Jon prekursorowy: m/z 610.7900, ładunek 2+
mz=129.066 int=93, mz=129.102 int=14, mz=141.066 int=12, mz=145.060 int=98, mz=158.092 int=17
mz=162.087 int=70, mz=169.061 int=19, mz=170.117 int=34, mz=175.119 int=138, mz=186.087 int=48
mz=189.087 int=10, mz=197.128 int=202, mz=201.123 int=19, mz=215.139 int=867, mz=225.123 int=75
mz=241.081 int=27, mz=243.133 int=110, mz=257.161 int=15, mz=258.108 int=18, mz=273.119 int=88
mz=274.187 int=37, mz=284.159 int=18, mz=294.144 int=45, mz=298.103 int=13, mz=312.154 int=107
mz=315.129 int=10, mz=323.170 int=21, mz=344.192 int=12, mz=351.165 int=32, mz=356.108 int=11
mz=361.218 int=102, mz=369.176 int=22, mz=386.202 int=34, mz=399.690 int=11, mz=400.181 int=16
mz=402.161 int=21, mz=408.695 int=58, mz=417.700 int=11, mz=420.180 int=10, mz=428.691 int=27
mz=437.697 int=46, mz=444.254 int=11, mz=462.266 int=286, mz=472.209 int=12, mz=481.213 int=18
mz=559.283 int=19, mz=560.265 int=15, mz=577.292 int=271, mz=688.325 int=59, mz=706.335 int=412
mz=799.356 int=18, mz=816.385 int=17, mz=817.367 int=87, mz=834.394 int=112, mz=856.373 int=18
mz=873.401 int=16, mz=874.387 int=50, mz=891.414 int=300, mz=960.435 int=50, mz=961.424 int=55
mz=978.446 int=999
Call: EISGQEDTSVR, near certain
PTMs: none
Formula: C48H81N15O22
Calculated monoisotopic mass: 1219.5681 Da
Precursor error: -2.1 ppm
Explained intensity: 87%
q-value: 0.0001
Neutral mass: 1219.565 Da
Order taken from the database: E1-I2
Fragment assignments: 175.119 y1 | 274.187 y2 | 361.218 y3 | 462.266 y4 | 577.292 y5 | 706.335 y6 | 834.394 y7 | 417.700 y7^2 | 891.414 y8 | 978.446 y9 | 243.133 b2 | 158.092 y1-NH3 | 257.161 y2-NH3 | 344.192 y3-NH3 | 444.254 y4-H2O | 559.283 y5-H2O | 560.265 y5-NH3 | 688.325 y6-H2O | 816.385 y7-H2O | 817.367 y7-NH3 | 408.695 y7-H2O^2 | 873.401 y8-H2O | 874.387 y8-NH3 | 437.697 y8-NH3^2 | 960.435 y9-H2O | 961.424 y9-NH3 | 481.213 y9-NH3^2 | 225.123 b2-H2O | 312.154 b3-H2O | 369.176 b4-H2O | 215.139 a2 | 145.060 int(SG) | 186.087 int(GQ) | 189.087 int(TS) | 201.123 int(IS) | 258.108 int(QE) | 273.119 int(SGQ) | 315.129 int(GQE) | 386.202 int(ISGQ) | 402.161 int(SGQE)

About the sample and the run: The sample under study is from Marchantia polymorpha. Proteins were digested with trypsin. MS/MS on Orbitrap Exploris 480, fragmentation by HCD.